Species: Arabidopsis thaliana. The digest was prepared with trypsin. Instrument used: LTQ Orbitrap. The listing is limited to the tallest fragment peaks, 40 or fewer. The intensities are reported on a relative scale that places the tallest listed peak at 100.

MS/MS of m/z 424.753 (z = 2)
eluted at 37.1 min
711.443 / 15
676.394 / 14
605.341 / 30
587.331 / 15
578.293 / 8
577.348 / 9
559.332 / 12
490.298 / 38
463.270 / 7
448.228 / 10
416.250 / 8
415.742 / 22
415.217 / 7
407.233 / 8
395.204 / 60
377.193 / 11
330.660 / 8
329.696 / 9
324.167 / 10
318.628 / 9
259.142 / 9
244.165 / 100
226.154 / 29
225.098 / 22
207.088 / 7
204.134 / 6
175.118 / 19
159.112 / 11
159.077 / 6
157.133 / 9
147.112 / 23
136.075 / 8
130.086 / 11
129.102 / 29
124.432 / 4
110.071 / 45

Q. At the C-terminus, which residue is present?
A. Lysine, symbol K.

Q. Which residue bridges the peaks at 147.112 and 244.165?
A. The match is proline (P): gap 97.053, residue mass 97.053.

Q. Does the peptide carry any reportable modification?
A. Nope.

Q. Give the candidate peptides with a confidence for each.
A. HSVAPIPK (99%)

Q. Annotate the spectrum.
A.
110.07  imm(H)
129.10  y1-H2O
130.09  y1-NH3
147.11  y1
207.09  b2-H2O
225.10  b2
226.15  y2-H2O
244.17  y2
324.17  b3
377.19  b4-H2O
395.20  b4
577.35  a6
587.33  b6-H2O
605.34  b6
711.44  y7

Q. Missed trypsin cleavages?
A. None were missed.

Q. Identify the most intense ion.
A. That peak, m/z 244.165, is y2: the last 2 residues (PK), charge 1+.